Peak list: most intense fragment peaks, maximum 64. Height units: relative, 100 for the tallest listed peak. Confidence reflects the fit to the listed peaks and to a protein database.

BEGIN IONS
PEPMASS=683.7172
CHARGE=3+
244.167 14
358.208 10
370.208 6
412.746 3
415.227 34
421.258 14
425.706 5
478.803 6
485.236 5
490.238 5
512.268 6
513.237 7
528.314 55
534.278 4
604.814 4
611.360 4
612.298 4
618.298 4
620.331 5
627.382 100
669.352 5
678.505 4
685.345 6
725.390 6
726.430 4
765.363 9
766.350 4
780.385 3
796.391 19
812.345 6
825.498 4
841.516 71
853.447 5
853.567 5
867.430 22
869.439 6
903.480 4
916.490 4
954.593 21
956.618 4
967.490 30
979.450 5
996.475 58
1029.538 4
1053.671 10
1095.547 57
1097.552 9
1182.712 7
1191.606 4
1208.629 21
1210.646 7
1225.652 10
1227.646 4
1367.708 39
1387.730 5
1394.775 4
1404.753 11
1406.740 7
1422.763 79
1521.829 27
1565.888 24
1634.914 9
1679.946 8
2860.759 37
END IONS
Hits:
- ALGQNPTNAEVLK[+86.0368]VLGNPK (90%)
Error: +1.5 ppm
Bonds covered: 12 of 18
Measured neutral mass: 2048.130 Da
Residues the ladder does not order: A1-Q4, P6-N8, P18-K19
Ions assigned: 244.167 = y2, 358.208 = y3, 370.208 = b4, 412.746 = y7-17^2, 415.227 = y4, 421.258 = y7^2, 528.314 = y5, 612.298 = int PTNAEV, 627.382 = y6, 796.391 = b8, 841.516 = y7, 867.430 = b9, 903.480 = b17^2, 954.593 = y8, 979.450 = b10-17, 996.475 = b10, 1053.671 = y9, 1095.547 = b11, 1182.712 = y10, 1191.606 = b12-17, 1208.629 = b12, 1404.753 = b13-18, 1422.763 = b13, 1521.829 = b14, 1565.888 = y14, 1634.914 = b15, 1679.946 = y15

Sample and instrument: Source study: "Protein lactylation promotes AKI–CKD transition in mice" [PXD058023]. Sample from Mus musculus. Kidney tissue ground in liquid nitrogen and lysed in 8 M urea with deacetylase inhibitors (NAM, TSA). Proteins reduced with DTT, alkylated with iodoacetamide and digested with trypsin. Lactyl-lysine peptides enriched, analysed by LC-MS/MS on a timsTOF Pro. Experimental condition: material: kidney. Protein digestion was performed with trypsin. Run on timsTOF Pro. The software merged each recognised isotope cluster into one peak at charge 1.